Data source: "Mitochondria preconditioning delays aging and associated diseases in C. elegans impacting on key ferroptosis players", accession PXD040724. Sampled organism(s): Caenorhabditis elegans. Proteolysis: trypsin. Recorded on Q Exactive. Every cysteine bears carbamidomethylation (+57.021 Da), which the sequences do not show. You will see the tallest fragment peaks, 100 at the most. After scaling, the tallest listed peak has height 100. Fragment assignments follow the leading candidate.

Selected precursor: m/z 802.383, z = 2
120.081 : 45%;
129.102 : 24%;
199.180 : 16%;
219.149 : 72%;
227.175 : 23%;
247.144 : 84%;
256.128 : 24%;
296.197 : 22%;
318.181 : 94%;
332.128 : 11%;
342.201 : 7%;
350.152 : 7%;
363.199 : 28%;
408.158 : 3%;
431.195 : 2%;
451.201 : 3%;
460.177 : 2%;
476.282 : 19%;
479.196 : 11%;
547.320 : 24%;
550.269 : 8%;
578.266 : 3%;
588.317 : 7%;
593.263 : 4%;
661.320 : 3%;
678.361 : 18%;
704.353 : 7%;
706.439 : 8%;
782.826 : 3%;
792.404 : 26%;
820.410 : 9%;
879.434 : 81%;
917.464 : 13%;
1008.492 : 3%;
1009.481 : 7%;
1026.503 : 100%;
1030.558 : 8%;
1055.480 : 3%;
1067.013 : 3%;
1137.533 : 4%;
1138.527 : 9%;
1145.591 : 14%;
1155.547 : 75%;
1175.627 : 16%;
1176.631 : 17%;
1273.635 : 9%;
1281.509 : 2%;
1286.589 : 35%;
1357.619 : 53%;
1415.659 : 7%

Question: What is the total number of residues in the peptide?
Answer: It contains 14 residues.

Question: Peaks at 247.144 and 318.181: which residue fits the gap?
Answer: The step is 71.037; alanine (A) has residue mass 71.037 and matches it.

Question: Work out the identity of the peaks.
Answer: {"y3 +TSR": 363.20, "y4 +L": 476.28, "y5 +A": 547.32, "y6 +M": 678.36, "y7 +N": 792.40, "y8 +S": 879.43, "y9 +F": 1026.50, "y10 +E": 1155.55, "y11 +M": 1286.59, "y12 +A": 1357.62, "b2 +VF": 247.14, "b3 +A": 318.18, "b5 +ME": 578.27, "y9-H2O": 1008.49, "y9-NH3": 1009.48, "y10-H2O": 1137.53, "y10-NH3": 1138.53, "a2": 219.15, "a5": 550.27, "int. AME": 332.13, "int. FAM": 350.15, "int. MEF": 408.16, "int. FAME": 479.20, "imm F": 120.08}

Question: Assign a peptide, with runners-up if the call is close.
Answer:
* VFAMEFSNMALTSR (confidence 99%)

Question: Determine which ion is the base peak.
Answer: That peak, m/z 1026.503, is y9: the last 9 residues (FSNMALTSR), charge 1+.

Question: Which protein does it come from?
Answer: Protein arginine N-methyltransferase 1 (prmt-1, Q9U2X0), residues 88 to 101.